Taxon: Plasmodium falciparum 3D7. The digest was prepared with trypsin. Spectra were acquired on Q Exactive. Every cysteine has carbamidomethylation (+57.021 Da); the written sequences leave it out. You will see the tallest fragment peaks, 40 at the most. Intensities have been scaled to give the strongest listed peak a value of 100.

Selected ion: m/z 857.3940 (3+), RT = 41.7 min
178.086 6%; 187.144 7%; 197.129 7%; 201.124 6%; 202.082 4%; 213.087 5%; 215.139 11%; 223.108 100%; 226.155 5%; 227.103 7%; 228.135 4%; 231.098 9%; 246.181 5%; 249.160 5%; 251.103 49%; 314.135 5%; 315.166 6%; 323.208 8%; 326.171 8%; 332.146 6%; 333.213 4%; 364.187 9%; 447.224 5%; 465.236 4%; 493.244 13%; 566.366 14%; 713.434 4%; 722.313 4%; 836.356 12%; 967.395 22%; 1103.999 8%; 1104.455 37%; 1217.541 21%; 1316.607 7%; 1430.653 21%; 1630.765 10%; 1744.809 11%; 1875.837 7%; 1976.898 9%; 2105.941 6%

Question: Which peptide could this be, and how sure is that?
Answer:
1. SYLTETMNSINVLHMNNDCSVK: 99%

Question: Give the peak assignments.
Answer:
internal-LT-CO 187.144
internal-LT-H2O 197.129
internal-SI 201.124
internal-NS 202.082
internal-TE-H2O 213.087
internal-LT 215.139
a2+ 223.108
internal-IN 228.135
internal-TE 231.098
y2+ 246.181
b2+ 251.103
internal-TET-H2O 314.135
internal-NSI 315.166
internal-TET 332.146
y3+ 333.213
b3+ 364.187
b4-H2O+ 447.224
b4+ 465.236
y4+ 493.244
y6+ 722.313
y7+ 836.356
y8+ 967.395
y19++ 1103.999
y9+ 1104.455
y10+ 1217.541
y11+ 1316.607
y12+ 1430.653
y14+ 1630.765
y15+ 1744.809
y16+ 1875.837
y17+ 1976.898
y18+ 2105.941